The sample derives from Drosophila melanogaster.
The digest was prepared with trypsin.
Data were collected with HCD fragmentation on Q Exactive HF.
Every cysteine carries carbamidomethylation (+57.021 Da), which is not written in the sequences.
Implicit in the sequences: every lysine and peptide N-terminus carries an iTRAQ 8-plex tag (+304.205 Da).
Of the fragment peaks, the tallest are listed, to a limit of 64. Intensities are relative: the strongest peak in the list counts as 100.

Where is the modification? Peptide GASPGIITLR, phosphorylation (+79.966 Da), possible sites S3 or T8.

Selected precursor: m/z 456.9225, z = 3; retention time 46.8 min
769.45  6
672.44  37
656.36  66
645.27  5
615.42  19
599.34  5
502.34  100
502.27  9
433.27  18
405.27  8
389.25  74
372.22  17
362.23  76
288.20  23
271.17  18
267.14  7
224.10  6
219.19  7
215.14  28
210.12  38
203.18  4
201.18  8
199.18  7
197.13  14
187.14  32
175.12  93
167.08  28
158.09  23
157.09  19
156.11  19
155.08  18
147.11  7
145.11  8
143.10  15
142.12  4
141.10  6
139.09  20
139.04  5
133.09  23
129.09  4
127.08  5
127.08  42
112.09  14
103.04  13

When tested against y3 at 389.25, y5 at 615.42 and y6 at 672.44, the placement at S3 holds and the placement at T8 does not. The site is S3, and the peptide is written GAS(ph)PGIITLR.

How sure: confident
Assigned peaks:
imm(R-NH3): 112.09
int PG: 155.08
y1-NH3: 158.09
y1: 175.12
int IT-CO: 187.14
int IT-H2O: 197.13
int IT: 215.14
y2-NH3: 271.17
y2: 288.20
b1: 362.23
y3-NH3: 372.22
y3: 389.25
a2: 405.27
b2: 433.27
b4-H3PO4: 599.34
y5: 615.42
b5-H3PO4: 656.36
y6: 672.44
b6-H3PO4: 769.45